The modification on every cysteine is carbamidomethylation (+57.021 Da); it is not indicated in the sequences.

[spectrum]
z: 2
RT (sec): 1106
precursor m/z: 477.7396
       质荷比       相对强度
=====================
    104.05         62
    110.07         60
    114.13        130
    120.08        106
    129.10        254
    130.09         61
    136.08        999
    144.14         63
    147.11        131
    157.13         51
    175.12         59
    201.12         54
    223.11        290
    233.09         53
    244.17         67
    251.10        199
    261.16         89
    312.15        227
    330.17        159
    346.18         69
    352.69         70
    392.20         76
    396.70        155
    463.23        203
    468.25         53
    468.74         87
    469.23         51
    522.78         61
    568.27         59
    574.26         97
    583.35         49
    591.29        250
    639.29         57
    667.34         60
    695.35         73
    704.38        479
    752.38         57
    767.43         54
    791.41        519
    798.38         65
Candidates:
1. YSLQAMNK, near certain
Formula: C41H67N11O13S
Theoretical neutral mass: 953.4641 Da
Mass error: +0.6 ppm
Bonds covered: 7 of 7
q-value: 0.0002
Measured neutral mass: 953.465 Da
Ion assignments: 104.05 M immonium, 129.10 y1-H2O, 130.09 y1-NH3, 136.08 Y immonium, 147.11 y1, 201.12 internal SL, 223.11 a2, 233.09 b2-H2O, 251.10 b2, 261.16 y2, 352.69 y6^2, 392.20 y3, 463.23 y4, 574.26 y5-NH3, 591.29 y5, 704.38 y6, 791.41 y7

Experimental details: The origin of the sample is Mus musculus. The study asks whether lineage-specific repressors such as PROX1 actively suppress alternative cell fates to safeguard hepatocyte identity and prevent liver cancer. For the proteomics part, PROX1 was immunoprecipitated from nuclear lysates of mouse liver and hippocampus, with control IgG pull-downs, to identify PROX1 interaction partners. The sample: strain: C57BL/6N; extract: nuclear lysate immunoprecipitation. Proteins were cut into peptides with trypsin. MS/MS on Orbitrap Exploris 480, fragmentation by HCD.